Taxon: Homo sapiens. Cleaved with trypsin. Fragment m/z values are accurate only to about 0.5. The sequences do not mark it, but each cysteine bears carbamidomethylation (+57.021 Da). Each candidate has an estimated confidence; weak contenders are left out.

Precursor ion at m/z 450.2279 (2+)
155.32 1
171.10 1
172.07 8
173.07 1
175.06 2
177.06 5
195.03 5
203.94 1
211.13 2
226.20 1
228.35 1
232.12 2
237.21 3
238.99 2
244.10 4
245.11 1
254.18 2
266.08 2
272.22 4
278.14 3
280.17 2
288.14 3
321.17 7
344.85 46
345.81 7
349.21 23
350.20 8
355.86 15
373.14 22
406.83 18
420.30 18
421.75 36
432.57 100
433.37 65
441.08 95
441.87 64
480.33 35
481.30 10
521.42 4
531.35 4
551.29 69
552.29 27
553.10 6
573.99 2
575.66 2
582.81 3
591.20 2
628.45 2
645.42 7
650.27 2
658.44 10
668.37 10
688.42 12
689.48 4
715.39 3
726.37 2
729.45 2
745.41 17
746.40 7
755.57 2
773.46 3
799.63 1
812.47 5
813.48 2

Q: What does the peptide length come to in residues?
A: Residue count: 9.

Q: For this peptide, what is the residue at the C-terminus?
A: R, that is, arginine.

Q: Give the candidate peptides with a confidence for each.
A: GPGHATFGR - 99%

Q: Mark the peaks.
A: parent-H2O²⁺ at 441.08, y5 at 551.29, y6²⁺ at 344.85, y8²⁺ at 421.75, y4 at 480.33, y5 iso1 at 552.29, b4 at 349.21, y7²⁺ at 373.14, b5 at 420.30, y7 at 745.41, y6 at 688.42, y4 iso1 at 481.30, b7 at 668.37, b4 iso1 at 350.20, y7 iso1 at 746.40, a4 at 321.17, b6 at 521.42, y6 iso1 at 689.48, b7-H2O at 650.27, y2 at 232.12

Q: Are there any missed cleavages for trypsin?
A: None were missed.

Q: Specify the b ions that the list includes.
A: b4, b5, b6 and b7.